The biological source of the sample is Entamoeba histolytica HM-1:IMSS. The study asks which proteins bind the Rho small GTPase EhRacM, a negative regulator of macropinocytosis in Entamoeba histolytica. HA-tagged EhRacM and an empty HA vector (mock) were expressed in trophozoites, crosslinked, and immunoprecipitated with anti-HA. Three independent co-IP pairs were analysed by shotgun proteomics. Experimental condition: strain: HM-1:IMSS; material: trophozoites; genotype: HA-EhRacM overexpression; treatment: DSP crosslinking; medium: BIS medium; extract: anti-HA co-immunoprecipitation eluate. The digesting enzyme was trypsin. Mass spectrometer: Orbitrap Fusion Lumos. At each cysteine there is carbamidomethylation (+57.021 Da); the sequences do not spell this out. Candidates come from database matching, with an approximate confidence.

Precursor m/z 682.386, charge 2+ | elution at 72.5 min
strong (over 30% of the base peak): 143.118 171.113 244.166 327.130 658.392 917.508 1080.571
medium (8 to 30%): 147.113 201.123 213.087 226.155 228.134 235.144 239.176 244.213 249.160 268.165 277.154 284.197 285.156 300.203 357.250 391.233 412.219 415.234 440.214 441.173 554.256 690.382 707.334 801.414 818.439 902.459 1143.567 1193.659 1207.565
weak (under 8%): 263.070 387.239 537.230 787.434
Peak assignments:
147.113	y1
244.166	y2
357.250	y3
690.382	y6
818.439	y7
917.508	y8
1080.571	y9
1193.659	y10
171.113	b2
284.197	b3
226.155	y2-18
801.414	y7-17
143.118	a2
228.134	VQ internal
249.160	IY-28 internal
277.154	IY internal
Possible identities:
1. VAIYVQGFELPK | secure
Modifications: none; Molecular formula: C66H102N14O17; Cleavages seen: 8 of 11; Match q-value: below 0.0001; Protein: CCT-theta (EHI_140600, C4M3N2); Residues: 228-239; Taxon: Entamoeba histolytica; Measured neutral mass: 1362.757 Da; Residues the ladder does not order: V1-A2, G7-E9
Apparently also in the isolation window: GINPDNIIGTM[Oxidation]DEPGIFPK [z=3] - b3 285.156, y3 391.233, y6 658.392, y7 787.434, y8 902.459, y11 1207.565